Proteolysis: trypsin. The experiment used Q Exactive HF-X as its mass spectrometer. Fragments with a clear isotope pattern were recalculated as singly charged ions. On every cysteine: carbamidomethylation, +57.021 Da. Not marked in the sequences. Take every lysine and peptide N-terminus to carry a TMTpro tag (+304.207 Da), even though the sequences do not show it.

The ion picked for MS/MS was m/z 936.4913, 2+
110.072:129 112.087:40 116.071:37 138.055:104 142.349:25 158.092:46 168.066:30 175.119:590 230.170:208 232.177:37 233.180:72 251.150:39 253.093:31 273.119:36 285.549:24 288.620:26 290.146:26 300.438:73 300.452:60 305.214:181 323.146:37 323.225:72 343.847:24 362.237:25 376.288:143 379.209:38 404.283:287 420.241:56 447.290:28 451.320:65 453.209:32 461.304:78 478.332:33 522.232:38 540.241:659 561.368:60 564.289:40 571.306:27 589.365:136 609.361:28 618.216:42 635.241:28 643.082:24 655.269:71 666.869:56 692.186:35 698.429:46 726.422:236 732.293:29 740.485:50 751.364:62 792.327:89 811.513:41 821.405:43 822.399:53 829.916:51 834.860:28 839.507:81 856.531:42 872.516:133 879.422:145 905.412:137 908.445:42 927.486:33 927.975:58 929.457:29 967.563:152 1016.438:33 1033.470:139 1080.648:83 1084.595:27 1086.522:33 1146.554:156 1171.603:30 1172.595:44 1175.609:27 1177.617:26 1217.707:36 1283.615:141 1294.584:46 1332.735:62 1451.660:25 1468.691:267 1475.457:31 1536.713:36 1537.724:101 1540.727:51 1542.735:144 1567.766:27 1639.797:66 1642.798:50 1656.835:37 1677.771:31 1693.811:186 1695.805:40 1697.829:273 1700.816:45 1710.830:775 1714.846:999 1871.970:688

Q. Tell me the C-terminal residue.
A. The residue is arginine (R).

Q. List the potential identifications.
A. VGQHLQLHDSYDR
Posterior probability: 0.99

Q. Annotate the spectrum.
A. 175.119 is y1; 290.146 is y2; 453.209 is y3; 540.241 is y4; 655.269 is y5; 792.327 is y6; 905.412 is y7; 1033.470 is y8; 1146.554 is y9; 1283.615 is y10; 1468.691 is y12; 404.283 is b1; 461.304 is b2; 589.365 is b3; 726.422 is b4; 839.507 is b5; 967.563 is b6; 1080.648 is b7; 1217.707 is b8; 609.361 is b8 2+; 1332.735 is b9; 666.869 is b9 2+; 158.092 is y1-NH3; 273.119 is y2-NH3; 522.232 is y4-H2O; 1016.438 is y8-NH3; 1451.660 is y12-NH3; 376.288 is a1; 561.368 is a3; 698.429 is a4; 811.513 is a5; 927.486 is parent-H2O 2+; 927.975 is parent-NH3 2+; 1871.970 is parent; 251.150 is HL internal; 253.093 is HD internal; 323.146 is GQH internal; 379.209 is QHL internal; 110.072 is imm. H; 112.087 is imm. R-NH3; 305.214 is whole tag

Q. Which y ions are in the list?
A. y1, y2, y3, y4, y5, y6, y7, y8, y9, y10 and y12.

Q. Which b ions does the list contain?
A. b1, b2, b3, b4, b5, b6, b7, b8 and b9.